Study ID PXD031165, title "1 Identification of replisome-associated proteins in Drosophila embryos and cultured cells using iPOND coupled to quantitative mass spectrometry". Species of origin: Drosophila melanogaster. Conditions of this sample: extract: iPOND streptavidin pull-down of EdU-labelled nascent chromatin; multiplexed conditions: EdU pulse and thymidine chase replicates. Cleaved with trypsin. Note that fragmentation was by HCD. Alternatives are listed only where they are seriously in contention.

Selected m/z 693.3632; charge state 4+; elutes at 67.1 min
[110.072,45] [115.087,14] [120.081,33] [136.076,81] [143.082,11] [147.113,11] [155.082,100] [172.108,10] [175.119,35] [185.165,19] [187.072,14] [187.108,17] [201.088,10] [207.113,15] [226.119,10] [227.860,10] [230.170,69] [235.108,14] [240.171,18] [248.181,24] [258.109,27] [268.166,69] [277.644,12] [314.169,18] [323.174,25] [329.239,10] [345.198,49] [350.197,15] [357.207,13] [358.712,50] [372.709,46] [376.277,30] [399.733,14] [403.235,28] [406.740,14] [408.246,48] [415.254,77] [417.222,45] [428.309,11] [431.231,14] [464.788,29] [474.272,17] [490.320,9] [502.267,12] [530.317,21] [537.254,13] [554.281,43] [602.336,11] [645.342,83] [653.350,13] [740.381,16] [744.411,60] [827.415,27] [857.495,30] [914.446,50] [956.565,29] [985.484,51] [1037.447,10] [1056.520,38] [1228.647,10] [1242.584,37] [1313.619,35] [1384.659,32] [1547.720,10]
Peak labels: 175.119: y(1) | 417.222: y(4) | 554.281: y(5) | 277.644: y(5)++ | 653.350: y(6) | 740.381: y(7) | 827.415: y(8) | 914.446: y(9) | 985.484: y(10) | 1056.520: y(11) | 1242.584: y(13) | 1313.619: y(14) | 1384.659: y(15) | 1547.720: y(16) | 530.317: b(3) | 645.342: b(4) | 323.174: b(4)++ | 744.411: b(5) | 372.709: b(5)++ | 857.495: b(6) | 956.565: b(7) | 537.254: y(5)-NH3 | 314.169: b(4)-H2O++ | 115.087: internal-AA-CO | 143.082: internal-AA | 155.082: internal-PG | 187.072: internal-GE | 187.108: internal-SV | 201.088: internal-EA | 207.113: internal-YA-CO | 235.108: internal-YA | 258.109: internal-AGE | 268.166: internal-PGL | 431.231: internal-PGLY | 502.267: internal-PGLYA | 110.072: immonium H | 136.076: immonium Y | 230.170: whole tag
Putative peptide: DGK(tmt)DVIVPGLYAAGEAASSSVHGANR
ID confidence: secure
Formula: C116[13C]4H193N34[15N]O40 | Calculated mass: 2769.4249 Da | Precursor mass error: -0.4 ppm | Explained intensity: 69% | Bond coverage: 18 of 25 | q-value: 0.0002 | Source protein: Succinate dehydrogenase [ubiquinone] flavoprotein subunit, mitochondrial (SdhA, Q94523) | Position in protein: 424-449 | Measured neutral mass: 2769.424 Da | Stretches of unproven order: D1-K3, P8-L10, G14-E15, G23-N25